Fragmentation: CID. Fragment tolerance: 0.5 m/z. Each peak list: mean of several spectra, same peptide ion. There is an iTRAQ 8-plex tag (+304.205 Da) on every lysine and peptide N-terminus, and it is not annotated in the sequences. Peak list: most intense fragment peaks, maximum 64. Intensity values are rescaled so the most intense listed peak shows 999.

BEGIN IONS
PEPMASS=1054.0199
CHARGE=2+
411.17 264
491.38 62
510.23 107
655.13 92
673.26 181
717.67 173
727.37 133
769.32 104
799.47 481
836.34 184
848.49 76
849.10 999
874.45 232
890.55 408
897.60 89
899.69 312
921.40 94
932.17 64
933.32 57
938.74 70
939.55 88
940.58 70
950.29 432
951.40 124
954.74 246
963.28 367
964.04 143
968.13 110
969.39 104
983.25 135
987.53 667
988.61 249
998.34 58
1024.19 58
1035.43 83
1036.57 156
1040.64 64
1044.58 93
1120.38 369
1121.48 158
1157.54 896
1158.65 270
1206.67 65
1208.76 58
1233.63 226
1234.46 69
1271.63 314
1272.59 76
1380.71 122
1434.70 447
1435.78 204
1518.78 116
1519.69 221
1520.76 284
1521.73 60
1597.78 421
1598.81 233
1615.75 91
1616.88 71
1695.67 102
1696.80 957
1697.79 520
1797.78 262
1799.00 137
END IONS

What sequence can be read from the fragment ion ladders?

The precursor's neutral mass is 2106.025 Da, given m/z 1054.0199 and charge 2+.

Reading from the C-terminal end, the y series starts at water plus a proton (19.018):
y ion 411.17: +392.15 = a stretch of undetermined residues
y ion 510.23: +99.06 = V
y ion 673.26: +163.03 = Y
y ion 836.34: +163.08 = Y
y ion 950.29: +113.95 = N
y ion 1120.38: +170.09 = maybe A + V, or G + L/I; order not shown
y ion 1233.63: +113.25 = L/I
y ion 1380.71: +147.08 = F
From the last y ion up to MH+: 726.32 = a stretch of undetermined residues

Take a proton (1.007) as the start and read the b series from the N-terminus:
b ion 727.37: +726.36 = a stretch of undetermined residues
b ion 874.45: +147.08 = F
b ion 987.53: +113.08 = L/I
b ion 1044.58: +57.05 = G
b ion 1157.54: +112.96 = L/I
b ion 1271.63: +114.09 = N
b ion 1434.70: +163.07 = Y
b ion 1597.78: +163.08 = Y
b ion 1696.80: +99.02 = V
b ion 1797.78: +100.98 = T
The last b ion falls 291.24 short of MH+ minus water, which corresponds to maybe Q + Y; order not shown

From these steps alone: (726.36 Da)FLGLNYYVT(291.24 Da). Read L as L or I.

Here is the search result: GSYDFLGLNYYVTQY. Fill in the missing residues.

- (+304.21)-GSYD: calculated 726.349, observed 726.36
- QY: calculated 291.122, observed 291.24
Total: 2106.025 Da calculated, 2106.025 Da from the precursor.

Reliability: 0.99
Matched peaks:
b12: 1696.80
b8: 1157.54
b6: 987.53
b12 M+1: 1697.79
b10: 1434.70
y7: 950.29
b11: 1597.78
y9: 1120.38
b9: 1271.63
b8 M+1: 1158.65
y3: 411.17
b13: 1797.78
b6 M+1: 988.61
b11 M+1: 1598.81
b5: 874.45
y10: 1233.63
b10 M+1: 1435.78
y6: 836.34
y5: 673.26
y9 M+1: 1121.48
b4: 727.37
y7 M+1: 951.40
y11: 1380.71
y4: 510.23
b6-H2O: 969.39
b7: 1044.58
b9 M+1: 1272.59
y10 M+1: 1234.46